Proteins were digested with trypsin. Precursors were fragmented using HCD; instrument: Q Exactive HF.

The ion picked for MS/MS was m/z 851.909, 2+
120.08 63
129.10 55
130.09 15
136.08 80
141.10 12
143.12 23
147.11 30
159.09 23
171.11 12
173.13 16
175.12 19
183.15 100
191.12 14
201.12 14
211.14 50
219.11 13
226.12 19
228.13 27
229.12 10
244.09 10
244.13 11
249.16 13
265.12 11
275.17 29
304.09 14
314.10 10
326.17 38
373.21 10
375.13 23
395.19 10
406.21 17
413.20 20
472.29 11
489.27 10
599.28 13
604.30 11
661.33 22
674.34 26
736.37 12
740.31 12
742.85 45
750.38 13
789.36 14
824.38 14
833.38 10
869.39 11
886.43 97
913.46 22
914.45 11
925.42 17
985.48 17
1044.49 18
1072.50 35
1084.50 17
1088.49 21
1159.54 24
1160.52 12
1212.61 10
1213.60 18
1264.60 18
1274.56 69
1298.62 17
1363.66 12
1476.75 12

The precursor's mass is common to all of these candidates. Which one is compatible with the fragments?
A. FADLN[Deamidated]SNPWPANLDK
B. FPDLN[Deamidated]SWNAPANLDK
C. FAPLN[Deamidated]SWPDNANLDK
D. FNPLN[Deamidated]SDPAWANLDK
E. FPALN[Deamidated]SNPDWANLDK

Option C.

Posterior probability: 0.98
Identified fragments: {"147.11": "y1 +K", "489.27": "y4 +NLD", "674.34": "y6 +NA", "395.19": "y7^2 +D", "886.43": "y8 +P", "1072.50": "y9 +W", "1159.54": "y10 +S", "1274.56": "y11 +N[Deamidated]", "742.85": "y13^2 +PL", "219.11": "b2 +FA", "914.45": "b8", "129.10": "y1-H2O", "130.09": "y1-NH3", "244.13": "y2-H2O", "869.39": "y8-NH3", "191.12": "a2", "326.17": "int PLN[Deamidated]", "413.20": "int PLN[Deamidated]S", "120.08": "immonium F", "159.09": "immonium W"}